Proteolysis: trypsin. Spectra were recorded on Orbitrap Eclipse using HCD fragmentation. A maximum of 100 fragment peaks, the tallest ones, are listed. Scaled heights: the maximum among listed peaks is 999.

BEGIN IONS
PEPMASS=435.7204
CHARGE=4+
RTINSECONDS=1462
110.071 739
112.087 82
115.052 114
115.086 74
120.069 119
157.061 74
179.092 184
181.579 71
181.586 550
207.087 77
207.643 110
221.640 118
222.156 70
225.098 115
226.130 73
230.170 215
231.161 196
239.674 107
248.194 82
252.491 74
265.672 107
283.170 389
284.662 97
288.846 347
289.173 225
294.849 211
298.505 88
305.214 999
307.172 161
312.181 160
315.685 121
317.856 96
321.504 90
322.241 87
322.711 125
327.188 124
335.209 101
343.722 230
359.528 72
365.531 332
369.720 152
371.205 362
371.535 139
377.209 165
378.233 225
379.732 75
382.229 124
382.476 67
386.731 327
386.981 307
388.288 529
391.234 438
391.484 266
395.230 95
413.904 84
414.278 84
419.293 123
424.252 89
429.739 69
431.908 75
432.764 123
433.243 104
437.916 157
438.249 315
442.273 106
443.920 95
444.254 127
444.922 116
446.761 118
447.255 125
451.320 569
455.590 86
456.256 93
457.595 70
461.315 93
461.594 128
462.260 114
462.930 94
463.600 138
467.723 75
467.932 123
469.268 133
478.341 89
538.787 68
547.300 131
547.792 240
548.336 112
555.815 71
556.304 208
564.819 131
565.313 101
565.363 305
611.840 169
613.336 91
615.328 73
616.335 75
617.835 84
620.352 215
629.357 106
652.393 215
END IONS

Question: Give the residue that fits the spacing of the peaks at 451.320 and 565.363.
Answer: The gap amounts to 114.043; the matching residue is asparagine (N) at residue mass 114.043.

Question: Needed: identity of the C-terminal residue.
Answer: Lysine, written K.

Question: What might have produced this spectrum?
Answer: [TMTpro]-RS[Phospho]RS[Phospho]HSNK[TMTpro]
Conf.: 0.90
Close rivals: [TMTpro]-RS[Phospho]RSHS[Phospho]NK[TMTpro] 0.10
These differ only in where the modification sits.

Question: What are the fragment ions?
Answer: 110.071 -> Imm-H; 112.087 -> Imm-R-NH3; 231.161 -> b1^2+; 265.672 -> b2-H3PO4^2+; 305.214 -> tag ion; 343.722 -> b3-H3PO4^2+; 395.230 -> y4^2+; 429.739 -> y5-H3PO4^2+; 451.320 -> y1; 461.315 -> b1; 548.336 -> y2-NH3; 565.363 -> y2; 652.393 -> y3